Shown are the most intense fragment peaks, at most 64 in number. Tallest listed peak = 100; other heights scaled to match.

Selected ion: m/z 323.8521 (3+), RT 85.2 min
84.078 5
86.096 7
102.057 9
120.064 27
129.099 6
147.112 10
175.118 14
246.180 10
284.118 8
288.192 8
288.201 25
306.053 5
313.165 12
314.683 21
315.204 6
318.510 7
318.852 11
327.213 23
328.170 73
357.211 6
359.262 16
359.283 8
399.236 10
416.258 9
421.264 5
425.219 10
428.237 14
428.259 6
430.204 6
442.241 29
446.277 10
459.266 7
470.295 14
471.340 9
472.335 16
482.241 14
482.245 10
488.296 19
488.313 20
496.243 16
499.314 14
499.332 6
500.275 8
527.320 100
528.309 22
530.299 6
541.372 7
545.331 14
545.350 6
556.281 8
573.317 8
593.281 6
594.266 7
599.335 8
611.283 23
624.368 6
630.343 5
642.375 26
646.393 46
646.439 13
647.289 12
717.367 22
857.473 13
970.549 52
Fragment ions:
m/z 147.112: y1
m/z 246.180: y2
m/z 359.262: y3
m/z 488.313: y4
m/z 545.331: y5
m/z 642.375: y6
m/z 328.170: b2
m/z 425.219: b3
m/z 482.245: b4
m/z 611.283: b5
m/z 470.295: y4-18
m/z 527.320: y5-18
m/z 528.309: y5-17
m/z 624.368: y6-18
m/z 593.281: b5-18
m/z 594.266: b5-17
m/z 86.096: immonium L/I
Rank 1: [+57.0215]-RNPGELVK (leaning)
Measured neutral mass: 968.534 Da

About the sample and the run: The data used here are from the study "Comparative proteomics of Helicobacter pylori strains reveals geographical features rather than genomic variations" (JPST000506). Experimental condition: organism: Helicobacter pylori. Enzyme: trypsin.